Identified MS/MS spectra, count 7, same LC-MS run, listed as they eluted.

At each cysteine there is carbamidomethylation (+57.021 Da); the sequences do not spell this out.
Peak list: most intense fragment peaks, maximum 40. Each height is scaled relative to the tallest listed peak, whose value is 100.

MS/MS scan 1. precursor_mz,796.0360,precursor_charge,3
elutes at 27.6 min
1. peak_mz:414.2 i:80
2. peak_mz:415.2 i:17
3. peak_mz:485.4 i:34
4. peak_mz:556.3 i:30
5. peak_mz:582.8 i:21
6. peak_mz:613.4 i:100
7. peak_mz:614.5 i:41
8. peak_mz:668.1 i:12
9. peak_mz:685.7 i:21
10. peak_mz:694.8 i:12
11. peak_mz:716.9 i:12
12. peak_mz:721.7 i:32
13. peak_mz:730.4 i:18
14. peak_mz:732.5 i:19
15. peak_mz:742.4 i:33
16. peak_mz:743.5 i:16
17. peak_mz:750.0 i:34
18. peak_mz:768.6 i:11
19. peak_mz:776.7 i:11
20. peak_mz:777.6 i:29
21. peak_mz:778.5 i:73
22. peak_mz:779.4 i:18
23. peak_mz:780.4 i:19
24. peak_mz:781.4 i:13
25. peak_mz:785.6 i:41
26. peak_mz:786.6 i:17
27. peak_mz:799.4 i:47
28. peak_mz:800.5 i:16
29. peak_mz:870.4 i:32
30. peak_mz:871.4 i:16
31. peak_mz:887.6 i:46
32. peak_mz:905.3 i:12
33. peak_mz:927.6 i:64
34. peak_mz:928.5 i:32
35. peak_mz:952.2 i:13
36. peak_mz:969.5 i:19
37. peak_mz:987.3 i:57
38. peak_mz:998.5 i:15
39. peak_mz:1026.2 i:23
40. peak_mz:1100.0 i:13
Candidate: TSFGGGAEVSHDDQAGAGEGAAPVAK
Assignment confidence: 90%
Next best: n/a
PTMs: none
Labelled peaks:
- y7, 613.4
- y4, 414.2
- y11, 927.6
- b22++, 987.3
- y9, 799.4
- b19++, 887.6
- y7 isotope, 614.5
- y5, 485.4
- b16-H2O++, 750.0
- y8, 742.4
- y10, 870.4
- y11 isotope, 928.5
- y6, 556.3
- y23++, 1026.2
- b15++, 730.4
- y4 isotope, 415.2
- y10 isotope, 871.4
- y8 isotope, 743.5
- y9 isotope, 800.5
- y12, 998.5
- y24++, 1100.0
- b14++, 694.8
- y19++, 905.3

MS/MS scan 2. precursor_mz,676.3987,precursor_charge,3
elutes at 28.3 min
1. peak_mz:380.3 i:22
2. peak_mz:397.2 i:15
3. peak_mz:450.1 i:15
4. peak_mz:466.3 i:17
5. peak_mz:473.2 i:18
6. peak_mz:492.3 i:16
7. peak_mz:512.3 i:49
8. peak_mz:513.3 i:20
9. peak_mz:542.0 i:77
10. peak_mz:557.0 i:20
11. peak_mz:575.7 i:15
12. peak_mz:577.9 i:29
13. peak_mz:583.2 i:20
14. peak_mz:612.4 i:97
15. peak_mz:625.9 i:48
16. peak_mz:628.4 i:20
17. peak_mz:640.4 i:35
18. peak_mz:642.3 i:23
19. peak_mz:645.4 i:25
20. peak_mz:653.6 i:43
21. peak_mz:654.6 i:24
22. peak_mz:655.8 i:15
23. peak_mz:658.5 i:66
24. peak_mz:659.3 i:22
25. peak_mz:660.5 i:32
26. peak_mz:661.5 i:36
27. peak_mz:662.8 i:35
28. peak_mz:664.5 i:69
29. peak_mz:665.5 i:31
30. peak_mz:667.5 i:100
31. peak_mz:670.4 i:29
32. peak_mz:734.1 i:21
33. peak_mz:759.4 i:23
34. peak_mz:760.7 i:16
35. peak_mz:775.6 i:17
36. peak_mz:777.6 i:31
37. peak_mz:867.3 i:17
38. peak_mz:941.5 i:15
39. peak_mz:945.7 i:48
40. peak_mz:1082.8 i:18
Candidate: LRIEKHPAHGLVLLSTDK
Assignment confidence: 90%
Next best: n/a
PTMs: none
Labelled peaks:
- b12-H2O++, 667.5
- y10++ or b9++, 542.0
- b4, 512.3
- y12++, 625.9
- y9 or b8, 945.7
- b5, 640.4
- b6, 777.6
- parent-H2O+++, 670.4
- b6-H2O, 759.4
- b4 isotope, 513.3
- y9++ or b8++, 473.2
- y10 or b9, 1082.8
- y7, 775.6
- b17++, 941.5

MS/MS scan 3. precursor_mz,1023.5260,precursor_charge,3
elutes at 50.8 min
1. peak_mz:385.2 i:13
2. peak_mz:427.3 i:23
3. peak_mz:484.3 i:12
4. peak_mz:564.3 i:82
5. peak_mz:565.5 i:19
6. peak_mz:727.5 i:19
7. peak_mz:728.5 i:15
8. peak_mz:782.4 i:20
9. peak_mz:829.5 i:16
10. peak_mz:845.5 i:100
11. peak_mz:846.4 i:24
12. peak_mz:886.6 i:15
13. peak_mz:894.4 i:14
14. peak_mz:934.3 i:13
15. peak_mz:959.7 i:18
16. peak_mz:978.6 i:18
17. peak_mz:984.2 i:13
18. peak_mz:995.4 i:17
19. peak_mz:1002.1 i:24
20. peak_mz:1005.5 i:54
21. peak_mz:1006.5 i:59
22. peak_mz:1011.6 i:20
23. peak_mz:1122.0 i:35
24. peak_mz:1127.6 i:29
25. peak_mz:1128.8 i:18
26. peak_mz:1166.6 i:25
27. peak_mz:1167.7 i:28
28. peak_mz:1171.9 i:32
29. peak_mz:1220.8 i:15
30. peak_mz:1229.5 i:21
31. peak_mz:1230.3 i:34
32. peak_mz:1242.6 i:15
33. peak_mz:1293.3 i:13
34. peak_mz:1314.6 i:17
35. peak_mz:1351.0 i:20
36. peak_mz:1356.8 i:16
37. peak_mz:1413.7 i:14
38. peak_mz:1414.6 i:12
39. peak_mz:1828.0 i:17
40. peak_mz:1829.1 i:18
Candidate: AAEIVKDTPGAILASQFDNPANPAIHHDR
Assignment confidence: 90%
Next best: n/a
PTMs: none
Labelled peaks:
- y7, 845.5
- y4, 564.3
- y22++, 1171.9
- y10, 1127.6
- b12, 1166.6
- y7 isotope, 846.4
- y3, 427.3
- y23++, 1229.5
- b14, 1351.0
- b7, 727.5
- y10 isotope, 1128.8
- b18 isotope, 1829.1
- y8, 959.7
- b18, 1828.0
- y12, 1356.8
- y16-H2O++, 886.6
- y24++, 1293.3
- b4, 385.2
- b5, 484.3

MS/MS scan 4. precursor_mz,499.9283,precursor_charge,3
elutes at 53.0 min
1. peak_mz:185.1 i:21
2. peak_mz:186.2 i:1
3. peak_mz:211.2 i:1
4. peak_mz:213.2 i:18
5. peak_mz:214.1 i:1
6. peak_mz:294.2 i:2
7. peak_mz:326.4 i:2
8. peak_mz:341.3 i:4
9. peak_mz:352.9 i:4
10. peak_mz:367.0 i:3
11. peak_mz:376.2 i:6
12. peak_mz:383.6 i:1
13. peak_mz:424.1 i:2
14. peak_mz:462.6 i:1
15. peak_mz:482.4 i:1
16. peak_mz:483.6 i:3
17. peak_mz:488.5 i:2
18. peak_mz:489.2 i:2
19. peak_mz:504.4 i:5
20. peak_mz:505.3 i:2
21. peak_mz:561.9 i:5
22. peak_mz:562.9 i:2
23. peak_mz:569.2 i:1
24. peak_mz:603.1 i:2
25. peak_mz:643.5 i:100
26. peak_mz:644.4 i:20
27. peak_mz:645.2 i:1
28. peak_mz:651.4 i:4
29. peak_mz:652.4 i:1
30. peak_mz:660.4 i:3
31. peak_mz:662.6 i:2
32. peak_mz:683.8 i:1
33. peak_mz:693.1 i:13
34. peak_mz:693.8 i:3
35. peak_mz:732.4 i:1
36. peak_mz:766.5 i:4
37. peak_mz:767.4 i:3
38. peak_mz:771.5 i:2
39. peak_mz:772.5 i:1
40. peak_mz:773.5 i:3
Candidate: LVYFGMYALQHR
Assignment confidence: 90%
Next best: n/a
PTMs: none
Labelled peaks:
- y10++, 643.5
- a2, 185.1
- b2, 213.2
- y11++, 693.1
- b3, 376.2
- y9++, 561.9
- y8++, 488.5
- y2-H2O, 294.2

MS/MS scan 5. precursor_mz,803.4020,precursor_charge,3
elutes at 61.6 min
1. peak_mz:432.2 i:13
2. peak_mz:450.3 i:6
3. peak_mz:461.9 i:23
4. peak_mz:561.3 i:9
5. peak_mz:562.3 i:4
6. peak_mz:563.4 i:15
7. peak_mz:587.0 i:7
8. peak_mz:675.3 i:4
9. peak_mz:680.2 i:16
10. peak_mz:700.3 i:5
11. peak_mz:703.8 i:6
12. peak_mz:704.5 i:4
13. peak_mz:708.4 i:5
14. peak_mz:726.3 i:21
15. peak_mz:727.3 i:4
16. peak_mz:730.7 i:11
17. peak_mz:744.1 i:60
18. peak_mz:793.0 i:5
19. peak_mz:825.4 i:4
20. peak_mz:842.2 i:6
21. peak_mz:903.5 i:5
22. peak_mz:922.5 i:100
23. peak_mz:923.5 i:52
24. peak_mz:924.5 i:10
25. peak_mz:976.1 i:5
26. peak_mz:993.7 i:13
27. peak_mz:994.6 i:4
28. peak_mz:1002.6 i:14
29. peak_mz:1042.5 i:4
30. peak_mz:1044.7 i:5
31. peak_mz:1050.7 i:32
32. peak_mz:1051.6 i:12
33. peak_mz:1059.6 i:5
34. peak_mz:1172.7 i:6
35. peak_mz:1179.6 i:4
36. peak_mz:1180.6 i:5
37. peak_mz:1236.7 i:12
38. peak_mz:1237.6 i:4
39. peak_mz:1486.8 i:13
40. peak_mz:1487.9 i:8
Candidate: YREPLDEVGLGEGAPVYMSGLR
Assignment confidence: 99%
Next best: n/a
PTMs: none
Labelled peaks:
- y8, 922.5
- b14++, 744.1
- y10, 1050.7
- y8++, 461.9
- y6, 726.3
- b12++, 680.2
- y5, 563.4
- b8, 1002.6
- y9, 993.7
- y4 or b3-NH3, 432.2
- b14, 1486.8
- y12, 1236.7
- y10 isotope, 1051.6
- b14 isotope, 1487.9
- b10++, 587.0
- b16++, 842.2
- y14++, 703.8
- b10, 1172.7
- b7, 903.5
- b9, 1059.6
- y13++, 675.3
- y7, 825.4
- y11, 1179.6
- y6 isotope, 727.3
- y9 isotope, 994.6
- y12 isotope, 1237.6

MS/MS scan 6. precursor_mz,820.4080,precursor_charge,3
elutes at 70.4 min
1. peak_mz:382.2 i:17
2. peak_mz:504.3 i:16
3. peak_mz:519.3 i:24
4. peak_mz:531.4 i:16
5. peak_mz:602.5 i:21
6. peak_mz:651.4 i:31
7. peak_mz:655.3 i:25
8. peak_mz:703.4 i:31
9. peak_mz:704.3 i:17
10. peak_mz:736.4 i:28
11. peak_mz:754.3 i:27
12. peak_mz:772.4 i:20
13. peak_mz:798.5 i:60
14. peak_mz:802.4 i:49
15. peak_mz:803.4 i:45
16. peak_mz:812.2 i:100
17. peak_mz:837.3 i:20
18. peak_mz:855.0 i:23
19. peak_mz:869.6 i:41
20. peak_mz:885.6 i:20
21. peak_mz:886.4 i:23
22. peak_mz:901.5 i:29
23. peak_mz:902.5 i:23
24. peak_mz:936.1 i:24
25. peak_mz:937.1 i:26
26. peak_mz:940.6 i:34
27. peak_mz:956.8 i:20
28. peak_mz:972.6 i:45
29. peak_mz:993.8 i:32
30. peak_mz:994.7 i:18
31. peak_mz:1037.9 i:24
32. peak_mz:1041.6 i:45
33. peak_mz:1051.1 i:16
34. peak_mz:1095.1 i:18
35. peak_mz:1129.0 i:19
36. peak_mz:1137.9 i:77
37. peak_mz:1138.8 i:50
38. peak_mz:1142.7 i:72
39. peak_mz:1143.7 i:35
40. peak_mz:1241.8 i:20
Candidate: GQSSNDTFPTAMHIAVVTAINER
Assignment confidence: 99%
Next best: n/a
PTMs: none
Labelled peaks:
- y15++, 812.2
- y21++, 1137.9
- y7, 802.4
- y9, 972.6
- y18++, 993.8
- y6, 703.4
- y8, 901.5
- y17++, 936.1
- y5, 602.5
- y16++, 885.6
- b8, 837.3
- y6 isotope, 704.3
- y4, 531.4

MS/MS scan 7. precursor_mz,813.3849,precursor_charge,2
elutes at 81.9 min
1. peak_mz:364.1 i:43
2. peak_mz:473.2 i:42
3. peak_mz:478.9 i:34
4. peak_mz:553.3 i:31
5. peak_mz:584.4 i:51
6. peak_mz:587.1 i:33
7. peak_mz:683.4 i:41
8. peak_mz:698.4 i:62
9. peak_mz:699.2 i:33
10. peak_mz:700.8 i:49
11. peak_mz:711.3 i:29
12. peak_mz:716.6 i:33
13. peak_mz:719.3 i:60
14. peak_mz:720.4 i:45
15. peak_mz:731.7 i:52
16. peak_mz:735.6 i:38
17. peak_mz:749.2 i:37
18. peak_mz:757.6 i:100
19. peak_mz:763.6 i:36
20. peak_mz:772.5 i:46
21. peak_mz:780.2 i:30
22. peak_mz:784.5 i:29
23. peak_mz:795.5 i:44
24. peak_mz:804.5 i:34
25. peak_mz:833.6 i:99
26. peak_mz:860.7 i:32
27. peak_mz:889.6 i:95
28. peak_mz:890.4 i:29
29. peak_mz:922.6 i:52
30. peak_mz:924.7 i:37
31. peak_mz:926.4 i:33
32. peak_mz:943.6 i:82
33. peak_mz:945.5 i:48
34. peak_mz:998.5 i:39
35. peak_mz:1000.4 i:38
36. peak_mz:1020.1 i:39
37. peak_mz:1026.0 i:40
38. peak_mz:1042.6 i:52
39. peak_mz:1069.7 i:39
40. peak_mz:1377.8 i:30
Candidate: SQIAALVTSMMEDMV
Assignment confidence: 90%
Next best: n/a
PTMs: none
Labelled peaks:
- y8, 943.6
- y9, 1042.6
- b6, 584.4
- y3, 364.1
- b7, 683.4
- parent-H2O++, 804.5
- b13, 1377.8
- b8, 784.5

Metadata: The biological source of the sample is Cutibacterium granulosum DSM 20700. Enzyme used for proteolysis: trypsin. Setup: Orbitrap Fusion Lumos, CID. Fragments were measured at unit resolution, so match them within 0.5 m/z.